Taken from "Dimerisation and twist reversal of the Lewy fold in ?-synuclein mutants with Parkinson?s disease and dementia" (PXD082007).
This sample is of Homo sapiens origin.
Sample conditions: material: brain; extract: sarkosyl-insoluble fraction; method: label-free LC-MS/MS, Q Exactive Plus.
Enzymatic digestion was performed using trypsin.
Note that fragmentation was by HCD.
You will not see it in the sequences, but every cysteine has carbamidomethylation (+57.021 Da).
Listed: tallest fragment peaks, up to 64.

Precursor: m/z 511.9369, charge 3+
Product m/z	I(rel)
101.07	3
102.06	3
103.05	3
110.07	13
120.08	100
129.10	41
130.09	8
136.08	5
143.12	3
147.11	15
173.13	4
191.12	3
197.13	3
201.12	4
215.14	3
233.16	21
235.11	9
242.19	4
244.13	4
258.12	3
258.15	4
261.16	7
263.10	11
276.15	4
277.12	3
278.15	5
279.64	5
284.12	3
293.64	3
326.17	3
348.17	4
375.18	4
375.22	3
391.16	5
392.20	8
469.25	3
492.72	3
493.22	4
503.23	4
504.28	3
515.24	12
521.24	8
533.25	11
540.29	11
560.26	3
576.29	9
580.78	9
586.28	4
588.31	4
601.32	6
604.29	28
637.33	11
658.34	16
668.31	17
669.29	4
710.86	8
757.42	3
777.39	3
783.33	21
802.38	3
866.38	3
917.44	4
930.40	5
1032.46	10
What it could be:
1) LFLKDCVGPEVEK, probability 99%
Modifications: only the fixed ones
Chemical formula: C69H112N16O21S
Theoretical neutral mass: 1532.7909 Da
Error: -1.3 ppm
Matched intensity: 53%
Bonds covered: 10 of 12
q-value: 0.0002
Measured neutral mass: 1532.789 Da
Termini: one end was not made by the enzyme
Order not fixed by the main ion series: P9-V11
Labelled peaks: 102.06 is immonium E; 120.08 is immonium F; 129.10 is y1-H2O+; 130.09 is y1-NH3+; 147.11 is y1+; 233.16 is a2+; 242.19 is internal-LK; 244.13 is internal-KD; 258.15 is y2-H2O+; 261.16 is b2+; 276.15 is y2+; 284.12 is internal-GPE; 326.17 is internal-PEV; 503.23 is internal-KDCV; 504.28 is internal-FLKD; 580.78 is y10++; 601.32 is y5+; 637.33 is y11++; 658.34 is y6+; 710.86 is y12++; 777.39 is b6+; 917.44 is y8+; 1032.46 is y9+